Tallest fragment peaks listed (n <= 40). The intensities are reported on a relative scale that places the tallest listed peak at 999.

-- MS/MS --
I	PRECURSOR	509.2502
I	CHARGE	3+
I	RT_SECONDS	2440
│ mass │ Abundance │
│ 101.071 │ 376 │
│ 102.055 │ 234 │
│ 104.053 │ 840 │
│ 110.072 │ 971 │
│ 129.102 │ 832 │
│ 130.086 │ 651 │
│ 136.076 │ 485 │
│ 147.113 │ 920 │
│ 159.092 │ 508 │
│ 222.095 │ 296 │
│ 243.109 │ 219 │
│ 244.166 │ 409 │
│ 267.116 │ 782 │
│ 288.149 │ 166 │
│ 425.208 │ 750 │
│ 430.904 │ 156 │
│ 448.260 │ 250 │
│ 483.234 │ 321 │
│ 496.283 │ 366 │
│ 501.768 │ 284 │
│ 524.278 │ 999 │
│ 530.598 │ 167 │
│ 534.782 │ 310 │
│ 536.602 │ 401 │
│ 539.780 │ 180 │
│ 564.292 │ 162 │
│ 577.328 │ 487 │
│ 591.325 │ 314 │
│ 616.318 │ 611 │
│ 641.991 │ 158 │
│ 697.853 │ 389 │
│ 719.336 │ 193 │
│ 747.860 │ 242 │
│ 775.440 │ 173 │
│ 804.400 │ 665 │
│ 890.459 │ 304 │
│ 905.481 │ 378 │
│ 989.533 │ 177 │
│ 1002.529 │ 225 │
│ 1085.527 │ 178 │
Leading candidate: MYGGQVDERTLEK, probability 0.99
Modifications: none | Formula: C64H104N18O23S | Mass error: +3.0 ppm | Intensity explained: 42% | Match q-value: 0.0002 | Species: Mus musculus | Precursor neutral mass: 1524.729 Da | Order not shown by the fragments: G3-Q5, E8-E12
Explained peaks:
101.071 immonium Q
102.055 immonium E
104.053 immonium M
129.102 y1-H2O
130.086 y1-NH3
136.076 immonium Y
147.113 y1
243.109 int. GGQ
267.116 a2
616.318 y11^2+
697.853 y12^2+
775.440 y6
890.459 y7
989.533 y8

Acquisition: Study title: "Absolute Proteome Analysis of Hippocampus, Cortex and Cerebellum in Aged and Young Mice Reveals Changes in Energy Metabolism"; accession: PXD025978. Source species: Mus musculus. Recorded for this sample: strain: C57BL/10J; extract: SDS lysate, MED FASP LysC and trypsin digest. Digestion enzyme: trypsin. Acquisition details: instrument Q Exactive HF, fragmentation HCD.